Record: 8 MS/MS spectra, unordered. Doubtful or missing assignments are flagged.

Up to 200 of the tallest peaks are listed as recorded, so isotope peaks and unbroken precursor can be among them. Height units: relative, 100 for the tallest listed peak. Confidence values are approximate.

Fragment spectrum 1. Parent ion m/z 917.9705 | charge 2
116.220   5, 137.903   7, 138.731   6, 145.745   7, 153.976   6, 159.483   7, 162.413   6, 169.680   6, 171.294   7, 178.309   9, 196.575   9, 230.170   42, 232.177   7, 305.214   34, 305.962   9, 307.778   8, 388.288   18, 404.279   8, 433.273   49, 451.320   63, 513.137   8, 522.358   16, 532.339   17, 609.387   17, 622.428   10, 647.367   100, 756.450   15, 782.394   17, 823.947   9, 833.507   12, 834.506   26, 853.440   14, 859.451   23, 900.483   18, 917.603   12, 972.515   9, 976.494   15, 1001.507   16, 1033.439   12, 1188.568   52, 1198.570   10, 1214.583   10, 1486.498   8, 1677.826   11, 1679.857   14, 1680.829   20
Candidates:
- [+304.2071]-QVDPDAC[+45.9877]FSAK[+304.2071] | 0.90
Protein: Non-selective voltage-gated ion channel VDAC1 (Vdac1, Q60932)
Residues: 239-249
Organism: Mus musculus
Interpreted peaks: 305.214 cleaved tag, 433.273 b_1, 451.320 y_1, 522.358 y_2, 532.339 b_2, 609.387 y_3, 647.367 b_3, 756.450 y_4, 859.451 b_5, 976.494 y_6, 1188.568 y_8

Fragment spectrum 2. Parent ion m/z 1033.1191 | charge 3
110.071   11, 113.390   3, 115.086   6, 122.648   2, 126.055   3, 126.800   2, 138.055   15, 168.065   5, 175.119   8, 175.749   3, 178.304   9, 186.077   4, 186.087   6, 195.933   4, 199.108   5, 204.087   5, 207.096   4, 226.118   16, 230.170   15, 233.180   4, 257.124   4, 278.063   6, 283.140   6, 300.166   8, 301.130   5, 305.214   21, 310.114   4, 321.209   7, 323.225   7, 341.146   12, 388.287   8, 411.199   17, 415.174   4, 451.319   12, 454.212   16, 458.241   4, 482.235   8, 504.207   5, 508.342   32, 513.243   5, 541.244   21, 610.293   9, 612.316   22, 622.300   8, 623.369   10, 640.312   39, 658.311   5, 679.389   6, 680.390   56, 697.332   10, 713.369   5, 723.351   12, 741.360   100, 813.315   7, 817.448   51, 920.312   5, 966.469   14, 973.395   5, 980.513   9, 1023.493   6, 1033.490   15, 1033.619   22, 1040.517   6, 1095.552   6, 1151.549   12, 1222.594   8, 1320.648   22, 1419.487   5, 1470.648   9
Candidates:
- [+304.2071]-C[+45.9877]SVTPQGQAQC[+45.9877]QC[+45.9877]PENYHGDGK[+304.2071] at M+1 | 0.90
Protein: Stabilin-1 (Stab1, Q8R4Y4)
Residues: 248-269
Organism: Mus musculus
Interpreted peaks: 110.071 imm H, 186.087 internal QG, 199.108 internal TP, 226.118 internal PQ, 257.124 internal GQA, 278.063 internal QC[+45.9877], 283.140 internal PQG, 301.130 internal YH, 305.214 cleaved tag, 310.114 internal HGD, 341.146 internal PEN, 411.199 internal PQGQ, 415.174 internal NYH, 451.319 y_1, 454.212 b_1, 482.235 internal PQGQA, 504.207 internal PENY, 508.342 y_2, 513.243 a_2, 541.244 b_2, 610.293 internal PQGQAQ, 612.316 a_3, 622.300 b_3-H2O, 623.369 y_3, 640.312 b_3, 680.390 y_4, 713.369 a_4, 723.351 b_4-H2O, 741.360 b_4, 817.448 y_5, 966.469 b_6, 973.395 y_14 2+, 980.513 y_6, 1023.493 b_7, 1151.549 b_8, 1222.594 b_9, 1320.648 y_9

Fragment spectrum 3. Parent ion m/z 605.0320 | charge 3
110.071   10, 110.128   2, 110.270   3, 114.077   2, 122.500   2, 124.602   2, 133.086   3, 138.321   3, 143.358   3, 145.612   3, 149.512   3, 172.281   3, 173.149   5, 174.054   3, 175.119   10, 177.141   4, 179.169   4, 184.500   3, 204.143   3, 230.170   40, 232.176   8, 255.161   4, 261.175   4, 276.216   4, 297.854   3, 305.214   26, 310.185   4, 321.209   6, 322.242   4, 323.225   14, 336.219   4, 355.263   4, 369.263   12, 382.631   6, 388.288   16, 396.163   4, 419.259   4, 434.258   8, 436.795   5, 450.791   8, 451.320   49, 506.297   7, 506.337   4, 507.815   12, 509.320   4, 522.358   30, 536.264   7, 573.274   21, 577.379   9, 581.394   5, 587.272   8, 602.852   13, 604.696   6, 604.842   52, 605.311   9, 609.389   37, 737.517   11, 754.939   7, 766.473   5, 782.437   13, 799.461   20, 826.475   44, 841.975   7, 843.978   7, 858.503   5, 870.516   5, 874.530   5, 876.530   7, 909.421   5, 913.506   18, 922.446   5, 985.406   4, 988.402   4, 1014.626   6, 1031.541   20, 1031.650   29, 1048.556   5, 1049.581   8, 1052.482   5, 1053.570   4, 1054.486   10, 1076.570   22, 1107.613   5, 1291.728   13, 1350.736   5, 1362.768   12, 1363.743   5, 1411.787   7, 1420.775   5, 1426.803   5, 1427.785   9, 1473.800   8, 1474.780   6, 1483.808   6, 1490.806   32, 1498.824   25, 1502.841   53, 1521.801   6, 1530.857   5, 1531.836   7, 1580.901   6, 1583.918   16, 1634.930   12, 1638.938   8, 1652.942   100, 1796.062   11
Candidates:
- (+304.21)-K(+304.21)YNW(+3.99)SAK(+304.21) | 0.90
Modifications: a TMTpro tag on the N-terminus, a TMTpro tag on K1, oxidation to kynurenine on W4 and a TMTpro tag on K7
Share of listed intensity explained: 26%
Protein: Large ribosomal subunit protein eL37 (Rpl37, Q9D823)
Residues: 46-52
Organism: Mus musculus
Residues the ladder does not order: none
Interpreted peaks: 305.214 cleaved tag, 369.263 b_1 2+, 450.791 b_2 2+, 451.320 y_1, 507.815 b_3 2+, 522.358 y_2, 602.852 b_4 2+, 609.389 y_3, 737.517 b_1, 782.437 y_4-NH3, 799.461 y_4, 913.506 y_5, 1014.626 b_3, 1076.570 y_6, 1291.728 b_5, 1362.768 b_6

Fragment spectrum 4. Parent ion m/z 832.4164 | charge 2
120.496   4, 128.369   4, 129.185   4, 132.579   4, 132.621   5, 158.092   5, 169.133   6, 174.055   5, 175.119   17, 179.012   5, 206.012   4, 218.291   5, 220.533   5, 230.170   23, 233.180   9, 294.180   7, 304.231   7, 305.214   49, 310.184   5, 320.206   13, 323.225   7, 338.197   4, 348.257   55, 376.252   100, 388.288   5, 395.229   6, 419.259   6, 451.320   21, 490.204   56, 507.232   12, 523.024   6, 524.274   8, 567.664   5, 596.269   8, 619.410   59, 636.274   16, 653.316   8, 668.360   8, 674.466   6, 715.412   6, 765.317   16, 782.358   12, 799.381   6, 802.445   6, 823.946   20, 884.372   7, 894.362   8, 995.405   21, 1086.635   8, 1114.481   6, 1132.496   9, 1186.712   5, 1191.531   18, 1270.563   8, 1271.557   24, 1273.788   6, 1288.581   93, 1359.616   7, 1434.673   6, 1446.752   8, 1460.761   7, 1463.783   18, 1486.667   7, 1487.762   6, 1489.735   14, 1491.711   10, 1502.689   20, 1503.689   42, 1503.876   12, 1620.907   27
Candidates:
- (+304.21)-APPVTEEEW(+31.99)NR | 0.85
- anything else | 0.15
Modifications: a TMTpro tag on the N-terminus and dioxidation on W9
Share of listed intensity explained: 51%
Protein: TBC1 domain family member 17 (Tbc1d17, Q8BYH7)
Residues: 278-288
Organism: Mus musculus
Residues the ladder does not order: P3-V4, W9-N10
Interpreted peaks: 158.092 y_1-NH3, 175.119 y_1, 294.180 internal PPV, 305.214 cleaved tag, 348.257 a_1, 376.252 b_1, 395.229 internal PPVT, 490.204 y_3-NH3, 507.232 y_3, 524.274 internal PPVTE, 596.269 y_9 2+, 636.274 y_4, 653.316 internal PPVTEE, 765.317 y_5, 894.362 y_6, 995.405 y_7, 1191.531 y_9, 1270.563 y_10-H2O, 1271.557 y_10-NH3, 1288.581 y_10

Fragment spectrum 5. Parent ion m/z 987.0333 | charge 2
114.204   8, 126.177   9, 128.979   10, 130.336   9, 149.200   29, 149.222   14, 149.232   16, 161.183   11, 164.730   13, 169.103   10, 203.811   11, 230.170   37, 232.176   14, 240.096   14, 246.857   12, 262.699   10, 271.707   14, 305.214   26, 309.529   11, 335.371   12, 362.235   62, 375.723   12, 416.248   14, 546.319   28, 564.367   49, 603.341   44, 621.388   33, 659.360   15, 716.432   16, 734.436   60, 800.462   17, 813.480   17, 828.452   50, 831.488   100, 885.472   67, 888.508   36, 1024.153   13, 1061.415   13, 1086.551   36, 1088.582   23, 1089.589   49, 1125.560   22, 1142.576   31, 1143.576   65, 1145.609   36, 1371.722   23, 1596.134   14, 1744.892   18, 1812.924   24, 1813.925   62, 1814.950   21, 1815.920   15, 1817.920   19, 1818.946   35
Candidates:
- (+304.21)-GPSGPQGP(+15.99)SGPP(+15.99)GP(+15.99)K(+304.21) | 0.75
- anything else | 0.25
Interpreted peaks: 305.214 cleaved tag, 362.235 b_1, 546.319 b_3, 564.367 y_2, 603.341 b_4, 621.388 y_3, 734.436 y_4, 800.462 a_6, 828.452 b_6, 831.488 y_5, 885.472 b_7, 888.508 y_6, 1088.582 y_8, 1142.576 b_10, 1145.609 y_9

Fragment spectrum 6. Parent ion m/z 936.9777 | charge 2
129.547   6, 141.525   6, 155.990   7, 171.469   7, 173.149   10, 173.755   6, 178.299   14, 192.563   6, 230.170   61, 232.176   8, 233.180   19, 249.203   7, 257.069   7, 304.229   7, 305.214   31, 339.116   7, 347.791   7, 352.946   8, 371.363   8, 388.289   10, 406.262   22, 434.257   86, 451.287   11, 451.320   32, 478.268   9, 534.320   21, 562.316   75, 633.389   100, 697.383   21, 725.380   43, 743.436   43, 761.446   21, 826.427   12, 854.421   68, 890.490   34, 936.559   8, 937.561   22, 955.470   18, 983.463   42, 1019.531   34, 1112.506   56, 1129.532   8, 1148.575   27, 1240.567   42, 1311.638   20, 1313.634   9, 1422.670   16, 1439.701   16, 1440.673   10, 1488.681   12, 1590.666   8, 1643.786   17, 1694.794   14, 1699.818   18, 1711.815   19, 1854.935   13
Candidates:
- (+304.21)-EQYEEEQE(-18.01)AK(+304.21) | 0.90
Modifications: a TMTpro tag on the N-terminus, dehydration on E8 and a TMTpro tag on K10
Share of listed intensity explained: 69%
Residues the ladder does not order: E8-A9
Interpreted peaks: 305.214 cleaved tag, 406.262 a_1, 434.257 b_1, 451.320 y_1, 534.320 a_2, 562.316 b_2, 633.389 y_3, 697.383 a_3, 725.380 b_3, 743.436 y_4-H2O, 761.446 y_4, 826.427 a_4, 854.421 b_4, 890.490 y_5, 955.470 a_5, 983.463 b_5, 1019.531 y_6, 1112.506 b_6, 1148.575 y_7, 1240.567 b_7, 1311.638 y_8, 1422.670 y_9-NH3, 1439.701 y_9

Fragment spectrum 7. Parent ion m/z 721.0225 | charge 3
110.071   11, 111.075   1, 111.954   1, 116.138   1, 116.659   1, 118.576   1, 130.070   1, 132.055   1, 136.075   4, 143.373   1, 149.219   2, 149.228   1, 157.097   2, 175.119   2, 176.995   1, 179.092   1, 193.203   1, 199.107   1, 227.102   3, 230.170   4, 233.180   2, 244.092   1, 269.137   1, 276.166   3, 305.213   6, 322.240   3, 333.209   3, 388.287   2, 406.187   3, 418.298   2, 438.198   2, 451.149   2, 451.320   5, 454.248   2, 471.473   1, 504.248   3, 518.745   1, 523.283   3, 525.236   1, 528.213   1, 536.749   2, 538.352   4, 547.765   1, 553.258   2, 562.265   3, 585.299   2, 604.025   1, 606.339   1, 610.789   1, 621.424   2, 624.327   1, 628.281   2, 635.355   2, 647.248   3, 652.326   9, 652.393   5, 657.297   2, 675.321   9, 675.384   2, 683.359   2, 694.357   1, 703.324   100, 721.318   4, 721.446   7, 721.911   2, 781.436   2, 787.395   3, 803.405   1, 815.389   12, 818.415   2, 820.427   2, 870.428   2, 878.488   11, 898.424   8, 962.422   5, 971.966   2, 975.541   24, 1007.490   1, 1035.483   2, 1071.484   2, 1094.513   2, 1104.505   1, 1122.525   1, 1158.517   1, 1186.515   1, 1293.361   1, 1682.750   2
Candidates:
- (+304.21)-W(+31.99)EYM(+15.99)HSPPENSK(+304.21) | 0.90
Modifications: a TMTpro tag on the N-terminus, dioxidation on W1, oxidation on M4 and a TMTpro tag on K12
Share of listed intensity explained: 35%
Protein: Oxygen-dependent coproporphyrinogen-III oxidase, mitochondrial (Cpox, P36552)
Residues: 416-427
Organism: Mus musculus
Residues the ladder does not order: H5-S6
Interpreted peaks: 110.071 imm H, 111.075 imm H isotope, 136.075 imm Y, 305.213 cleaved tag, 438.198 internal PPEN, 451.320 y_1, 523.283 b_1, 538.352 y_2, 624.327 a_2, 652.326 b_2, 652.393 y_3, 781.436 y_4, 787.395 a_3, 815.389 b_3, 878.488 y_5, 898.424 b_4-CH4SO, 962.422 b_4, 975.541 y_6, 1035.483 b_5-CH4SO, 1158.517 a_6, 1186.515 b_6

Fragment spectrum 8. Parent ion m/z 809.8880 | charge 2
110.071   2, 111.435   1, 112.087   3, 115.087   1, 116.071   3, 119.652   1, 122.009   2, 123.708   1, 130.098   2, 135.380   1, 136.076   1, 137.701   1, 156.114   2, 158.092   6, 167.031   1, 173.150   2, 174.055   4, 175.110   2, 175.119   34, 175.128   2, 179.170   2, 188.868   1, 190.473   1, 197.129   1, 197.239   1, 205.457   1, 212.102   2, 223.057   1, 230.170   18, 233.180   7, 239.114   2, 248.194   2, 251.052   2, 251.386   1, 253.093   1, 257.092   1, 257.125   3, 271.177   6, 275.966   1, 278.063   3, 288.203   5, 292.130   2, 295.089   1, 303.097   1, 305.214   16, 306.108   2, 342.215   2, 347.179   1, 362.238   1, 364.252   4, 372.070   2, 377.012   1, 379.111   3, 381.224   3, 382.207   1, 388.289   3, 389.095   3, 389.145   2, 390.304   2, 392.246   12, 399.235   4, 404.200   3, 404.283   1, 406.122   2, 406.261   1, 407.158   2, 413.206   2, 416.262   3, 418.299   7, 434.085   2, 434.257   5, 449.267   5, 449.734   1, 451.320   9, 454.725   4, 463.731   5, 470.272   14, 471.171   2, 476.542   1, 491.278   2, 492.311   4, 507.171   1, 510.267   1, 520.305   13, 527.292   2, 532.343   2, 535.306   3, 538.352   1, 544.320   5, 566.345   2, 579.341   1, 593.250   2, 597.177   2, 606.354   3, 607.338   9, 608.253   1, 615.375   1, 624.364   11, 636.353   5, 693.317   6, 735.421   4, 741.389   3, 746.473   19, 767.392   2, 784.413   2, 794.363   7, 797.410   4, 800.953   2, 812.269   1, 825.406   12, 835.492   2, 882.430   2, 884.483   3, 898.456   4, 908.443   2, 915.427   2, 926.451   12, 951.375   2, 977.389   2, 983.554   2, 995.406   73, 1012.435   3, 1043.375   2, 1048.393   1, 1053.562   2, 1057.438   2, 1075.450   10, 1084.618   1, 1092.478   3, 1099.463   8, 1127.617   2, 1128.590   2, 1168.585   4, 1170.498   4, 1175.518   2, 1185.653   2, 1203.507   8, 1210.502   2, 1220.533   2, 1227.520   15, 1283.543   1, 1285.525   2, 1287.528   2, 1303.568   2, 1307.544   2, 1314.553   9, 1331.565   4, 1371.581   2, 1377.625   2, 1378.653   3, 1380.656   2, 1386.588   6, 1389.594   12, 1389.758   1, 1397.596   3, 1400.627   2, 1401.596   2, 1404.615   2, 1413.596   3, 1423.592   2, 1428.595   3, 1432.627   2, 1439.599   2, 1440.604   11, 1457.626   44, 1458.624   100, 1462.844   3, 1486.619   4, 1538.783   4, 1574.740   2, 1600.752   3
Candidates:
- [+304.2071]-SGASW[+31.9898]TC[+45.9877]QQLR | 0.40
- anything else | 0.60
Interpreted peaks: 112.087 imm R-NH3, 158.092 y_1-NH3, 175.119 y_1, 271.177 y_2-NH3, 288.203 y_2, 305.214 cleaved tag, 364.252 a_1, 379.111 internal TC[+45.9877]Q, 389.145 internal SW[+31.9898]T-H2O, 392.246 b_1, 399.235 y_3-NH3, 406.122 internal C[+45.9877]QQ, 407.158 internal SW[+31.9898]T, 416.262 y_3, 449.267 b_2, 492.311 a_3, 507.171 internal TC[+45.9877]QQ, 520.305 b_3, 527.292 y_4-NH3, 544.320 y_4, 579.341 a_4, 597.177 internal W[+31.9898]TC[+45.9877]Q, 607.338 b_4, 693.317 y_5, 794.363 y_6, 797.410 a_5, 825.406 b_5, 898.456 a_6, 908.443 b_6-H2O, 926.451 b_6, 995.406 y_7-NH3, 1012.435 y_7, 1057.438 b_7-H2O, 1075.450 b_7, 1099.463 y_8, 1170.498 y_9, 1175.518 a_8, 1203.507 b_8, 1210.502 y_10-NH3, 1227.520 y_10, 1303.568 a_9, 1331.565 b_9

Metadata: Organism(s): Mus musculus. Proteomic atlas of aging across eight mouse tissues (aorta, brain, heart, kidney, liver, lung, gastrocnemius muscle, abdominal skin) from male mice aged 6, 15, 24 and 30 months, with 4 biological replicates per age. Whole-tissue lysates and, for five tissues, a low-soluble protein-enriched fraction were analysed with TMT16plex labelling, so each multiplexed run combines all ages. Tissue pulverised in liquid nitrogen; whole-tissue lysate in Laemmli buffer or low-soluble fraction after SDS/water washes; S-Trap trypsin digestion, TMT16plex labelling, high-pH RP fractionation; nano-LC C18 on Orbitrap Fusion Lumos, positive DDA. The digesting enzyme was trypsin. Instrument = Orbitrap Fusion Lumos.